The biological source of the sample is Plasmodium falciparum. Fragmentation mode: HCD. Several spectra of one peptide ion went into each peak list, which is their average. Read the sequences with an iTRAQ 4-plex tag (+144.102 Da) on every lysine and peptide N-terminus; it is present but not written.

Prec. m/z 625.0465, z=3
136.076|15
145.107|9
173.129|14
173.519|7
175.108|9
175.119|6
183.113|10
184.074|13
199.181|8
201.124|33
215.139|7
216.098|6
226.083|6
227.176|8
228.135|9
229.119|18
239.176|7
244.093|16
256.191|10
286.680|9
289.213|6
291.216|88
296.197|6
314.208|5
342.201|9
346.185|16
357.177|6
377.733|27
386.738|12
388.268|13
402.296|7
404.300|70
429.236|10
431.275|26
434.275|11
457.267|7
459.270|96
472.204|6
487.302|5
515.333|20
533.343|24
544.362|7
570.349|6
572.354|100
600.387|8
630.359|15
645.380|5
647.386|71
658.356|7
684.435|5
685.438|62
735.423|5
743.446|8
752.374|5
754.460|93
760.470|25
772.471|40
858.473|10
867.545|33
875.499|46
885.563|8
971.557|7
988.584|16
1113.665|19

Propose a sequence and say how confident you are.
SNILLSLLDINEIK
Est. probability: 99%

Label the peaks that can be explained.
145.107: intact tag
173.129: int. LS-CO
183.113: int. LS-H2O
199.181: int. IL-CO
201.124: int. LS
216.098: int. NE-CO
226.083: int. NE-H2O
227.176: int. IL
228.135: int. NI
229.119: int. LD
244.093: int. NE
291.216: y1+
296.197: int. LLS-H2O
314.208: int. LLS
342.201: int. LLD
346.185: b2+
357.177: int. INE
404.300: y2+
429.236: int. SLLD
431.275: a3+
459.270: b3+
472.204: int. DINE
515.333: y3-H2O+
533.343: y3+
544.362: a4+
572.354: b4+
630.359: y4-NH3+
647.386: y4+
685.438: b5+
743.446: y5-NH3+
754.460: b6-H2O+
760.470: y5+
772.471: b6+
858.473: y6-NH3+
867.545: b7-H2O+
875.499: y6+
885.563: b7+
971.557: y7-NH3+
988.584: y7+
1113.665: b9+

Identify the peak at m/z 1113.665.
m/z 1113.665 is due to b9+, that is, the first 9 residues (SNILLSLLD), charge 1+.